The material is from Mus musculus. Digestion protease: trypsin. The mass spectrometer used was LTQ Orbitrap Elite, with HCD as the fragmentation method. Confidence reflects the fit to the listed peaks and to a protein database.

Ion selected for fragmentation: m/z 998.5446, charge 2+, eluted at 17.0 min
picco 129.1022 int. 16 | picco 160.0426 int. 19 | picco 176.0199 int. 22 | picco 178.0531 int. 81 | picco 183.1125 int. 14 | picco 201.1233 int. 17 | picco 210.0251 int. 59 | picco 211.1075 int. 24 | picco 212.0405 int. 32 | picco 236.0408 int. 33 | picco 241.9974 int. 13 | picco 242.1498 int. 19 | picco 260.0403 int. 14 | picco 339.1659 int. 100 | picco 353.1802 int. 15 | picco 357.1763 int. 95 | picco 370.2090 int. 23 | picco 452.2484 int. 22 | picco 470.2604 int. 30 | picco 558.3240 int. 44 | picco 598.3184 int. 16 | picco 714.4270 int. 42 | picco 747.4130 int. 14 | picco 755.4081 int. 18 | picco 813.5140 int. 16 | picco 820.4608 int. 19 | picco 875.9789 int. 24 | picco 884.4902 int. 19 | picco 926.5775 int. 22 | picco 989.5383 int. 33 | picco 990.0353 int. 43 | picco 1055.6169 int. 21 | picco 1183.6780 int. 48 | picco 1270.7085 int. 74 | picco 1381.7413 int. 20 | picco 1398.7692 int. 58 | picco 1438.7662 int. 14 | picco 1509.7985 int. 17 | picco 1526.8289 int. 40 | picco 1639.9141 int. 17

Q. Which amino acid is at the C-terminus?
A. Lysine (K)

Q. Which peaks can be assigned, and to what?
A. 558.3240 y6, 714.4270 y7 +R, 926.5775 y9 +LV, 1055.6169 y10 +E, 1183.6780 y12 +GA, 1270.7085 y13 +S, 1398.7692 y14 +Q, 1526.8289 y15 +Q, 1639.9141 y16 +L, 820.4608 y16^2, 884.4902 y17^2 +Q, 357.1763 b3 +EVQ, 470.2604 b4 +L, 598.3184 b5 +Q, 1438.7662 b13, 129.1022 y1-H2O, 1381.7413 y14-NH3, 1509.7985 y15-NH3, 755.4081 y15-NH3^2, 875.9789 y17-NH3^2, 211.1075 b2-H2O, 339.1659 b3-H2O, 452.2484 b4-H2O, 201.1233 a2, 989.5383 parent-H2O^2, 990.0353 parent-NH3^2, 242.1498 int QL, 370.2090 int QLQ

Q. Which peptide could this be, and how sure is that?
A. EVQLQQSGAELVRPGASVK - 0.99

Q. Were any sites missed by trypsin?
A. Count: 0.

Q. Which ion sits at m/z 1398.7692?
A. m/z 1398.7692 is y14: the last 14 residues (QSGAELVRPGASVK), charge 1+.